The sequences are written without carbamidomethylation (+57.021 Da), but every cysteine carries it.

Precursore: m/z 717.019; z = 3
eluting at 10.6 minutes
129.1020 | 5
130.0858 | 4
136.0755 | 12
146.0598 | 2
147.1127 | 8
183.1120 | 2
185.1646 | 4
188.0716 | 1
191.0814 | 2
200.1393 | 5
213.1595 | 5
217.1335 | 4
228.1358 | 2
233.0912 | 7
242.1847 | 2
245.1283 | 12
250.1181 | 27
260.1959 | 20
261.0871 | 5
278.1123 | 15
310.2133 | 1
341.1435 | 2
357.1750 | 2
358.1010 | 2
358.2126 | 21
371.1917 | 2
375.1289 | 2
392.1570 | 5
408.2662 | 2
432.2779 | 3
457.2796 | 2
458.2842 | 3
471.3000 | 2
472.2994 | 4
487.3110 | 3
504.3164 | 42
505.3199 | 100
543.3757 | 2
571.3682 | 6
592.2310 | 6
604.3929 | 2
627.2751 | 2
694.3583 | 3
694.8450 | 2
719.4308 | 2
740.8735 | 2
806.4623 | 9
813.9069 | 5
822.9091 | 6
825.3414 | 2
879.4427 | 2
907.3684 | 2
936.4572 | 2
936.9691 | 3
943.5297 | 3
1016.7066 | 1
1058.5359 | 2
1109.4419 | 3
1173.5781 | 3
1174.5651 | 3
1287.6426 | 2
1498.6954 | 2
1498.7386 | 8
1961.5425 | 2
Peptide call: NYNLEQTLDDHSSSITAIK (confidence 0.99)
Elemental formula: C91H145N25O35; Calculated mass: 2148.0335 Da; Matched intensity: 37%; Bonds covered: 12 of 18; Stretches of unproven order: N1-Y2, E5-Q6, T7-L8, S13-I15, T16-A17
Fragment matches: 250.1181 -> a2, 260.1959 -> y2, 278.1123 -> b2, 136.0755 -> imm Y, 806.4623 -> y8, 147.1127 -> y1, 1498.7386 -> y14-17, 822.9091 -> y15(2+), 129.1020 -> y1-18, 392.1570 -> b3, 261.0871 -> b2-17, 813.9069 -> y15-18(2+), 130.0858 -> y1-17, 432.2779 -> y4, 943.5297 -> y9, 1173.5781 -> y11, 694.3583 -> y13(2+), 879.4427 -> y16(2+), 719.4308 -> y7, 936.4572 -> y17(2+), 1058.5359 -> y10, 242.1847 -> y2-18, 357.1750 -> int. NLE, 371.1917 -> int. LEQ, 375.1289 -> b3-17

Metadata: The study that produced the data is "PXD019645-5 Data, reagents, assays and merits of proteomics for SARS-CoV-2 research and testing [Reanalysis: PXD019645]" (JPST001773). The protease used was trypsin. The mass spectrometer was Orbitrap Fusion Lumos.